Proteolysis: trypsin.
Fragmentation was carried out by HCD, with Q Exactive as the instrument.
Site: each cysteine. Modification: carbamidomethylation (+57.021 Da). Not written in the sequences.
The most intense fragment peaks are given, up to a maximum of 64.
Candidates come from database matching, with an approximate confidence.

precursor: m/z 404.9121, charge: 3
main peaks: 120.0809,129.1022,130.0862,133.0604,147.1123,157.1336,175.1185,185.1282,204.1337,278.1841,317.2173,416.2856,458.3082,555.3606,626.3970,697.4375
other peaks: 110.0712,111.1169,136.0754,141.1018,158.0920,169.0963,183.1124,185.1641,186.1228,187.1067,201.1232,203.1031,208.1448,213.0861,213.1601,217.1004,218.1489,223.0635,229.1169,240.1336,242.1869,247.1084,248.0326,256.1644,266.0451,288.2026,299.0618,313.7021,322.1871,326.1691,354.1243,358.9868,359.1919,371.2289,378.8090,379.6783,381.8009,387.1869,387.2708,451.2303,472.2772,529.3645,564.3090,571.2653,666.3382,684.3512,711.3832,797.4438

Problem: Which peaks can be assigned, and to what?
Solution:
y2: 204.1337
y1-H2O: 129.1022
y3: 317.2173
y6-H2O: 626.3970
y1: 147.1123
y1-NH3: 130.0862
y4: 416.2856
b6: 684.3512
y2-H2O: 186.1228
b4: 472.2772
b2: 242.1869
int PDL: 326.1691
y2-NH3: 187.1067
b3: 371.2289
b7: 797.4438
int KET: 359.1919
b6-H2O: 666.3382
y5: 529.3645
y6-H2O++: 313.7021

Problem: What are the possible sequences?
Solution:
- LKETPDLVIGK 99%